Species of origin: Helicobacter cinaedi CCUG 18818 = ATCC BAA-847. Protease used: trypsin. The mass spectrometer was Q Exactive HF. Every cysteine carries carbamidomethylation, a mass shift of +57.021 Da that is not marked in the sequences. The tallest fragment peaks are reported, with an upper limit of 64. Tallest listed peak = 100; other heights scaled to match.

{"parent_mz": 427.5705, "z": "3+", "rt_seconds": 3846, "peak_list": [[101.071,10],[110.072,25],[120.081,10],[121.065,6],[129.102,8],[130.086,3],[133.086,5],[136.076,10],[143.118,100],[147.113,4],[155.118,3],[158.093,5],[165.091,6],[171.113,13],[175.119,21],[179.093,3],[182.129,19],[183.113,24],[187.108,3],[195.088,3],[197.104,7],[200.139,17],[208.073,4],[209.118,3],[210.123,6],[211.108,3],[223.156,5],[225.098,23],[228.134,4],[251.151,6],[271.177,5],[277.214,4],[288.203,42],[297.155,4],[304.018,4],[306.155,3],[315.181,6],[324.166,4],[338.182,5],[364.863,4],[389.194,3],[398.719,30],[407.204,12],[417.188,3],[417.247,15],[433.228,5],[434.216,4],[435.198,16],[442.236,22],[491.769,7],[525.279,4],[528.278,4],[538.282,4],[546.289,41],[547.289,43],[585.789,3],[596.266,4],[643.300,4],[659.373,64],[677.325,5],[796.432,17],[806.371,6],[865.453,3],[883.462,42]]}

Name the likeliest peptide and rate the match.
GLQVSHLEELR 0.99

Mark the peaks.
101.071: imm Q | 110.072: imm H | 143.118: a2 | 158.093: y1-17 | 171.113: b2 | 175.119: y1 | 187.108: int. VS | 197.104: int. SH-28 | 200.139: int. QV-28 | 223.156: int. HL-28 | 225.098: int. SH | 228.134: int. QV | 251.151: int. HL | 271.177: a3 | 288.203: y2 | 306.155: int. VSH-18 | 324.166: int. VSH | 338.182: int. SHL | 398.719: y6^2+ | 417.247: y3 | 433.228: y7-18^2+ | 442.236: y7^2+ | 491.769: y8^2+ | 528.278: y4-18 | 546.289: y4 | 547.289: y9-17^2+ | 659.373: y5 | 796.432: y6 | 865.453: y7-18 | 883.462: y7

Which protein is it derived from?
Large ribosomal subunit protein uL10 (rplJ, A0AAI8MNP3), residues 30 to 40.

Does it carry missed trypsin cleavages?
No missed sites.